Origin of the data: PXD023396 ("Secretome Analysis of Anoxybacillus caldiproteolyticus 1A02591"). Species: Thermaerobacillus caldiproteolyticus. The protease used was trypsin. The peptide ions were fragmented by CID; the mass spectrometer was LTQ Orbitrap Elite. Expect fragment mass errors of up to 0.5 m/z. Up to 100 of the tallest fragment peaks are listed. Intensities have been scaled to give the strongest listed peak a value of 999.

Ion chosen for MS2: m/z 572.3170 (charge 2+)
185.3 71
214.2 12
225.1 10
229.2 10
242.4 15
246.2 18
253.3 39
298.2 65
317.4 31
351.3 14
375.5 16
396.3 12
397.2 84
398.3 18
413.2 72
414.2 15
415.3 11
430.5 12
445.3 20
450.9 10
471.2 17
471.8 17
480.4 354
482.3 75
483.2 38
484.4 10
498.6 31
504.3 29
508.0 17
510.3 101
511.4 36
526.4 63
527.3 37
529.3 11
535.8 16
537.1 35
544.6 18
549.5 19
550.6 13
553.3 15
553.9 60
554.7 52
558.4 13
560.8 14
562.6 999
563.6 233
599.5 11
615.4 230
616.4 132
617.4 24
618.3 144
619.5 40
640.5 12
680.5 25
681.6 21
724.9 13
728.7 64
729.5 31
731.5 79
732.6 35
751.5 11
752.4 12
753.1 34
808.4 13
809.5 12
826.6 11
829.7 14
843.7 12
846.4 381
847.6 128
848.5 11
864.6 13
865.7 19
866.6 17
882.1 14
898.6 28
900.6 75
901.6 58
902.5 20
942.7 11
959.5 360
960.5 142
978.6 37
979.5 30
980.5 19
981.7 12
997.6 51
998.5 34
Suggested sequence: ALIDLNEEVK
Est. probability: 0.99
Other contenders: none in contention
Mods: none | Monoisotopic mass: 1142.6183 Da | Error: +1.0 ppm | Intensity explained: 37% | Cleavages seen: 6 of 9 | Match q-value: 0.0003 | Protein: Fe-S cluster assembly protein SufD (HNR31_002445, A0A7V9Z810) | Position in protein: 81-90 | Precursor neutral mass: 1142.619 Da | Order taken from the database: A1-L2, E7-V9
Fragment annotation: 298.2 = b3; 413.2 = b4; 414.2 = b4 isotope; 480.4 = y8^2; 504.3 = y4; 526.4 = b5; 618.3 = y5; 619.5 = y5 isotope; 731.5 = y6; 732.6 = y6 isotope; 846.4 = y7; 847.6 = y7 isotope; 959.5 = y8; 960.5 = y8 isotope; 997.6 = b9; 998.5 = b9 isotope